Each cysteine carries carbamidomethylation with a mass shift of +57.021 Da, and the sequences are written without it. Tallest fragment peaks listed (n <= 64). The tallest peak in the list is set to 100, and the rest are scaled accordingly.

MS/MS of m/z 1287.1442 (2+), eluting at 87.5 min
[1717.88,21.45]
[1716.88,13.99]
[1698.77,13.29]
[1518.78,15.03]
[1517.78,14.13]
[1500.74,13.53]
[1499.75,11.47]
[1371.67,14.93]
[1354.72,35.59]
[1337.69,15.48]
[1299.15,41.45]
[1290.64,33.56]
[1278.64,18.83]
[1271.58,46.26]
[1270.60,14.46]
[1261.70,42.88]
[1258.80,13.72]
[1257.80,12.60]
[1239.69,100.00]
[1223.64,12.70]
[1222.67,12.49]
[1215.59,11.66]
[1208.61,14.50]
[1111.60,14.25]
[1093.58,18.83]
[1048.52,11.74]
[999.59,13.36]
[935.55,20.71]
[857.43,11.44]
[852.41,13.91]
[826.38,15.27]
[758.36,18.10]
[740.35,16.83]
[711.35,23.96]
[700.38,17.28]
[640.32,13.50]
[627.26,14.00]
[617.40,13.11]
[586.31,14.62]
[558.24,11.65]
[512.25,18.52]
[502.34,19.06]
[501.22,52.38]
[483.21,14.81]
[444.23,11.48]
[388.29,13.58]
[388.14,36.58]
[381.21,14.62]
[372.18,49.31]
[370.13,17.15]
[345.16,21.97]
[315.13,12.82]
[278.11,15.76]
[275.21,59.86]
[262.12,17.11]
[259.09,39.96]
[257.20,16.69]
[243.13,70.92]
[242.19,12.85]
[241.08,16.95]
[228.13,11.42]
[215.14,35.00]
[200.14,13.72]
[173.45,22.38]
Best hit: IEEELGSVAQYN[+0.9840]GRDVFYNIKK, secure, 98%
Modifications: deamidation on N12
Calculated monoisotopic mass: 2572.2809 Da
Explained intensity: 56%
Species: Fusobacterium nucleatum
Observed mass: 2572.274 Da
Order not shown by the fragments: I1-E2, L5-S7, A9-Q10, G13-Y18
Peaks accounted for: 1239.69: y10 | 243.13: b2 | 275.21: y2 | 501.22: b4 | 372.18: b3 | 259.09: EE internal | 388.14: EEE internal | 1354.72: y11 | 215.14: a2 | 1717.88: y14 13C | 502.34: y4 | 1278.64: precursor-NH3²⁺ | 758.36: b7 | 370.13: EEE-H2O internal | 241.08: EE-H2O internal | 740.35: b7-H2O | 257.20: y2-H2O | 278.11: YN internal | 1337.69: y11-NH3 | 1518.78: y12 13C | 483.21: b4-H2O | 1517.78: y12 | 1716.88: y14 | 200.14: NI-CO internal | 388.29: y3 | 1500.74: y12-NH3 | 242.19: IK internal | 1222.67: y10-NH3 | 857.43: b8 | 228.13: NI internal

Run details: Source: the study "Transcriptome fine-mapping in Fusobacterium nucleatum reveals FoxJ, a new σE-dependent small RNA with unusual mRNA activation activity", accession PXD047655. Source species: Fusobacterium nucleatum subsp. nucleatum ATCC 23726. The sample: strain: ATCC 23726; material: cells; genome: NZ_CP028109.1. The peptides result from digestion with trypsin. Run on Orbitrap Fusion, fragmented with HCD.